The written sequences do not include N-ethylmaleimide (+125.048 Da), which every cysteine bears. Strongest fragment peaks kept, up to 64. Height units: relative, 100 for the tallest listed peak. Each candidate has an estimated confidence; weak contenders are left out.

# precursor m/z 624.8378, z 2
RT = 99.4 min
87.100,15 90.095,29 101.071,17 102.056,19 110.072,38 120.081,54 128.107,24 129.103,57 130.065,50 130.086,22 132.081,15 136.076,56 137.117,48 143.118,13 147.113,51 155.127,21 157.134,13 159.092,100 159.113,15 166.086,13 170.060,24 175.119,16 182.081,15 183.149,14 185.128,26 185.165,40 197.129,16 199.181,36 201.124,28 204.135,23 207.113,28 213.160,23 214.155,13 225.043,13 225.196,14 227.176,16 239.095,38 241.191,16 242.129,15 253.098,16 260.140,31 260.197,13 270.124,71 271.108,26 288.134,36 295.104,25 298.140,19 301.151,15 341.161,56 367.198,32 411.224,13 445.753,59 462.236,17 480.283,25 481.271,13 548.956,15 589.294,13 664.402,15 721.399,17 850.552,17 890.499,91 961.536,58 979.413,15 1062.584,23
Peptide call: WTAPEAIIYGK
Chance of being right: 99%
Next best: none found
Calculated mass: 1247.6550 Da; Matched intensity: 53%; Backbone bonds with an ion: 8 of 10; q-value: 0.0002; Taxon: Drosophila melanogaster; Precursor neutral mass: 1247.661 Da; Residues whose order the peaks leave open: P4-E5, A6-I7
Ion assignments: 147.113 y1, 204.135 y2, 367.198 y3, 480.283 y4, 664.402 y6, 890.499 y8, 445.753 y8²⁺, 961.536 y9, 481.271 y9²⁺, 1062.584 y10, 288.134 b2, 129.103 y1-H2O, 130.086 y1-NH3, 270.124 b2-H2O, 341.161 b3-H2O, 260.140 a2, 157.134 internal AI-CO, 185.128 internal AI, 199.181 internal II-CO, 227.176 internal II, 298.140 internal APE, 411.224 internal PEAI, 102.056 immonium E, 136.076 immonium Y, 159.092 immonium W

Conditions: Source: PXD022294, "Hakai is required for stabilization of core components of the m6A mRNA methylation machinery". The sample comes from Drosophila melanogaster. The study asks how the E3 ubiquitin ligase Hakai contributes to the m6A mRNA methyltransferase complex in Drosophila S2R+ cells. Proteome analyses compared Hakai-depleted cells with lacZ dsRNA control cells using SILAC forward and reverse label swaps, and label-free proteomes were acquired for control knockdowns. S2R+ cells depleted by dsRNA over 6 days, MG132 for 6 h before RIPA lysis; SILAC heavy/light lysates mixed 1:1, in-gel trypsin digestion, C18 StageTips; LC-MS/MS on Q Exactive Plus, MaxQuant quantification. Sample details: strain: S2R+; material: cells; silac mix: Hakai knockdown (heavy) vs lacZ control knockdown (light), forward. Proteolysis: trypsin. Acquisition details: instrument Q Exactive Plus, fragmentation HCD.